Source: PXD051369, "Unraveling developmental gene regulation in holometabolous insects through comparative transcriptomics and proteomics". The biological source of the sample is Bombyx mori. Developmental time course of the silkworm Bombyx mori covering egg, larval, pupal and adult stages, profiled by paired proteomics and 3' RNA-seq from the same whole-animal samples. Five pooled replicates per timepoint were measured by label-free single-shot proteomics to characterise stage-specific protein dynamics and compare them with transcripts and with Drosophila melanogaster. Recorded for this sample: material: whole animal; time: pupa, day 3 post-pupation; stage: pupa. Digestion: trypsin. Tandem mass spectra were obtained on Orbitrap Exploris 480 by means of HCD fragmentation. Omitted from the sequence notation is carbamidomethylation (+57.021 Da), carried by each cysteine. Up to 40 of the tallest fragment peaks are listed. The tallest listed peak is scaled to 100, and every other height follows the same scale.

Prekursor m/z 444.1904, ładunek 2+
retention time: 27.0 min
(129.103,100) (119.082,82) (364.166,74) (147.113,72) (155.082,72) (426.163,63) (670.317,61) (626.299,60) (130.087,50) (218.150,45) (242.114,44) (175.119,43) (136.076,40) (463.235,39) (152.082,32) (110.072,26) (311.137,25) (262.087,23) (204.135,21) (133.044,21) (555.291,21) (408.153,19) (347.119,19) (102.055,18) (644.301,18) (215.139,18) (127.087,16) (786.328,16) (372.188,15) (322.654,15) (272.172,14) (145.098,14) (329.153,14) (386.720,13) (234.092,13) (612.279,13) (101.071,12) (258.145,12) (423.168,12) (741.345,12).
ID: TCYVCGK
Est. probability: 99%
Other contenders: none close
Molecular formula: C36H58N10O12S2
Calculated monoisotopic mass: 886.3677 Da
Precursor mass error: -1.6 ppm
Backbone bonds with an ion: 6 of 6
From protein: CCHC-type domain-containing protein (692655, A0A8R2G7H9)
Residues: 134-140
Taxon: Bombyx mori
Order not fixed by the main ion series: none
Interpreted peaks: y1-H2O = 129.103, y1-NH3 = 130.087, imm C(cam) = 133.044, imm Y = 136.076, y1 = 147.113, y2 = 204.135, a2 = 234.092, b2 = 262.087, y3 = 364.166, int(CYV) = 423.168, y4 = 463.235, y5 = 626.299, y6 = 786.328